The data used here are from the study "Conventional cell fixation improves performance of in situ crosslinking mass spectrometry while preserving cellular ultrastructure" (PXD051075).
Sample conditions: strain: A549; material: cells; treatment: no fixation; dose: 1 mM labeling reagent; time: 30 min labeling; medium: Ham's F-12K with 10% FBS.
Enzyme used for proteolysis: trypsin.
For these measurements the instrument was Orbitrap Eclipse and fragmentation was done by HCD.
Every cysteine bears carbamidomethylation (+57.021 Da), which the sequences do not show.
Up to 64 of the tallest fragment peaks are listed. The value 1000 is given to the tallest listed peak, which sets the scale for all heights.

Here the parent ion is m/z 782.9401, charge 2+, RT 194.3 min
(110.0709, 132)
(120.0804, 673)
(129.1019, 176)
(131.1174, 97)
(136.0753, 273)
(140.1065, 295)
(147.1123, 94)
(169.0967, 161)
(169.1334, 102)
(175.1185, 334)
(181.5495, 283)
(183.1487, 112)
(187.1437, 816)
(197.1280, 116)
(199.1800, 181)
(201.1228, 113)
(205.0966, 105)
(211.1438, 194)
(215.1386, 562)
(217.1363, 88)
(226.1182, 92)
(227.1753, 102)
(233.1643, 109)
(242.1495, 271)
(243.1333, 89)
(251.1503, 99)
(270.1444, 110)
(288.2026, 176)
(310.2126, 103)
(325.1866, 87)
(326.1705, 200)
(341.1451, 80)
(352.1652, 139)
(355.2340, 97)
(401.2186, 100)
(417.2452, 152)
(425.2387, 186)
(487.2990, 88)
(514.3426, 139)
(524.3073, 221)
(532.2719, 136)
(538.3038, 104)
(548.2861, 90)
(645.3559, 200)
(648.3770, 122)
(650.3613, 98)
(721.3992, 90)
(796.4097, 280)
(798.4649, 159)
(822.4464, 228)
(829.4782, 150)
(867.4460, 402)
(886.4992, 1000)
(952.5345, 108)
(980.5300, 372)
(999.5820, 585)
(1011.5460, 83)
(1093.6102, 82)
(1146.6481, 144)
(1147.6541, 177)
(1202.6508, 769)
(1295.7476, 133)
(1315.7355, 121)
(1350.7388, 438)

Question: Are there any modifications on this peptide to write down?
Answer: Yes, this peptide carries propionylation on K8.

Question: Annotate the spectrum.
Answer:
175.1185: y1 +R
288.2026: y2 +L
417.2452: y3 +E
532.2719: y4 +D
645.3559: y5 +I
829.4782: y6 +K(+56.03)
886.4992: y7 +G
999.5820: y8 +L
1146.6481: y9 +F
1350.7388: y11 +FG
215.1386: b2 +TL
197.1280: b2-H2O
401.2186: b4-H2O
548.2861: b5-H2O
187.1437: a2
205.0966: internal FG
242.1495: internal GK(+56.03)
243.1333: internal EL
352.1652: internal FGF
355.2340: internal LGK(+56.03)
120.0804: imm(F)
1147.6541: y9 isotope

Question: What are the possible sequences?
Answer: TLFGFLGK(+56.03)IDELR (0.90)

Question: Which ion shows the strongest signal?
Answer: m/z 886.4992 is identified as y7, representing the last 7 residues (GKIDELR), charge 1+.